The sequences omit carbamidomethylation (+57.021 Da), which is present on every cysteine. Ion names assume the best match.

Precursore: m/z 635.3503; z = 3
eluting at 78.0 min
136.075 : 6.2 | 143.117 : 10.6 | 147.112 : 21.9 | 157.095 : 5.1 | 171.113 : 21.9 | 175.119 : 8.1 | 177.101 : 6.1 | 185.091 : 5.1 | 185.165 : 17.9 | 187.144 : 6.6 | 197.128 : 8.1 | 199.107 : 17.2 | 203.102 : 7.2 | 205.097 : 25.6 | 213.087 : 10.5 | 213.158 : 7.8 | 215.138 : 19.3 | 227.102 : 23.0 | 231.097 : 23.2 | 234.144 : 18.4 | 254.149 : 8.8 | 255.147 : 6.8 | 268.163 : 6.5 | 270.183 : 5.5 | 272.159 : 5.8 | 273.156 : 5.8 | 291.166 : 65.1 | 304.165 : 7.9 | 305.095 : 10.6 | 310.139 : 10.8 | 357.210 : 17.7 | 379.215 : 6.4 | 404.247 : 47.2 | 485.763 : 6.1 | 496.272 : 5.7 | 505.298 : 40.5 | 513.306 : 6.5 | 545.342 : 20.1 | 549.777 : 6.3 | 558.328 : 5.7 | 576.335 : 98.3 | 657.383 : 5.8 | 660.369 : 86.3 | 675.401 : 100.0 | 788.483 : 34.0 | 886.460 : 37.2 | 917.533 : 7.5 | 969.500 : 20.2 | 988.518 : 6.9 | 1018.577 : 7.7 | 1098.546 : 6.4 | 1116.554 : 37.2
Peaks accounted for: 147.11 -> y1; 234.14 -> y2; 291.17 -> y3; 404.25 -> y4; 505.30 -> y5; 576.34 -> y6; 675.40 -> y7; 788.48 -> y8; 917.53 -> y9; 1018.58 -> y10; 205.10 -> b2; 304.17 -> b3; 545.34 -> b5; 660.37 -> b6; 379.22 -> b7++; 886.46 -> b8; 1116.55 -> b10; 273.16 -> y3-H2O; 558.33 -> y6-H2O; 969.50 -> b9-H2O; 1098.55 -> b10-H2O; 549.78 -> b10-H2O++; 177.10 -> a2; 143.12 -> int(VA-CO); 157.10 -> int(GV); 171.11 -> int(VA); 185.09 -> int(DP-CO); 185.17 -> int(IV-CO); 187.14 -> int(TL-CO); 197.13 -> int(TL-H2O); 199.11 -> int(PE-CO); 203.10 -> int(ET-CO); 213.09 -> int(DP); 213.16 -> int(IV); 215.14 -> int(TL); 227.10 -> int(PE); 231.10 -> int(ET); 254.15 -> int(VAT-H2O); 272.16 -> int(VAT); 357.21 -> int(KLD)
Sequence: FGVKLDPETEIVATLGSK [high]
Modified residues: none | Intensity explained: 92% | Bond coverage: 15 of 17 | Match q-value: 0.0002 | Observed mass: 1903.029 Da | Stretches of unproven order: F1-G2, K4-L5

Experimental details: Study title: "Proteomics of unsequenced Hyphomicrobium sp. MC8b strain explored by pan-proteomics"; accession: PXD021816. This one is from Hyphomicrobium sp. MC8b. Sample details: strain: MC8b; material: cells; medium: mineral minimal medium; time: exponential phase; genome: PRJEB40967. Peptides were generated by digestion with trypsin. Data were collected on Q Exactive HF.